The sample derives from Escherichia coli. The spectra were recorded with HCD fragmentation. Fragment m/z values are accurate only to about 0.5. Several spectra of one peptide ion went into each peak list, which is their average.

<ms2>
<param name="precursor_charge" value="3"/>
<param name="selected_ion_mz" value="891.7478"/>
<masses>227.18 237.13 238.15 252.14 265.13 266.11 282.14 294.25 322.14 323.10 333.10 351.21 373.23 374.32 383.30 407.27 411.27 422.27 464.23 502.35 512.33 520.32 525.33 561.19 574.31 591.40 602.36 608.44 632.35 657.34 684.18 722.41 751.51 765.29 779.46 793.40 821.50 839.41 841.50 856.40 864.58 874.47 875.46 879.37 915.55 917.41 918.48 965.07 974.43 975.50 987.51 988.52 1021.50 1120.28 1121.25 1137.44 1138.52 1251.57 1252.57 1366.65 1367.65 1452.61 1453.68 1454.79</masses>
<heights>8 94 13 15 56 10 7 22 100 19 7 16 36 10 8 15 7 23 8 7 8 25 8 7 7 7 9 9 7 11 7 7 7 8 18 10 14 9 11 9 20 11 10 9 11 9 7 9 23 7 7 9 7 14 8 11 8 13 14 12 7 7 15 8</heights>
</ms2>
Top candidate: TYGLPTIVTNC[+57.0215]SN[+0.9840]NYGPYHFPEK
Match confidence: uncertain
Close rivals: TYGLPTIVTNC[+57.0215]SNN[+0.9840]YGPYHFPEK - uncertain
Annotated peaks under the best match:
237.13 → a_2
265.13 → b_2
294.25 → a_3
322.14 → b_3
373.23 → y_3
374.32 → y_3 isotope
407.27 → a_4
502.35 → y_4-18
520.32 → y_4
657.34 → y_5
841.50 → b_15-18^2
864.58 → y_14^2
879.37 → b_16^2
917.41 → y_7
974.43 → y_8
975.50 → y_8 isotope
1120.28 → y_19^2
1137.44 → y_9
1138.52 → y_9 isotope
1251.57 → y_10
1366.65 → y_11
1367.65 → y_11 isotope
1453.68 → y_12
1454.79 → y_12 isotope